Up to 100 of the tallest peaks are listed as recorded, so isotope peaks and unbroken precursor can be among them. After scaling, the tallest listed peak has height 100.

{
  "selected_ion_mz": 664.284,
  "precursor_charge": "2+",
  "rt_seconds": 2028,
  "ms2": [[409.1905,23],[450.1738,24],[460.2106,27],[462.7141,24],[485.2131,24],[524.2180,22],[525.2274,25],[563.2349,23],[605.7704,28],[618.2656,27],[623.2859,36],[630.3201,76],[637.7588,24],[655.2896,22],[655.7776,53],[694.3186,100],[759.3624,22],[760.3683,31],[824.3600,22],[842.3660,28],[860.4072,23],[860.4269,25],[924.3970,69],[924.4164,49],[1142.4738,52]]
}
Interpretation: GQSMTEAVDSM[Oxidation]R
Confidence: 0.99
Alternatives: none found
Formula: C50H86N16O22S2 | Backbone bonds with an ion: 6 of 11 | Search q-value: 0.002 | Precursor neutral mass: 1326.553 Da
Assigned peaks:
y3 +SM[Oxidation]R 409.1905
y4 +D 524.2180
y5 +V 623.2859
y6 +A 694.3186
y8 +TE 924.4164
y8++ 462.7141
y10 +SM 1142.4738
y10-NH3++ 563.2349
precursor-H2O++ 655.2896
precursor-NH3++ 655.7776

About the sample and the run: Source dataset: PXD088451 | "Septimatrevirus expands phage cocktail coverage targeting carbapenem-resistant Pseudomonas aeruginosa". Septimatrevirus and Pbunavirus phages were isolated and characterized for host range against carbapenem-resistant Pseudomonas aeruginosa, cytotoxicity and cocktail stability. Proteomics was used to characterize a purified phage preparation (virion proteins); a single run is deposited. Cleaved with trypsin. Measurements were performed with timsTOF HT as the instrument.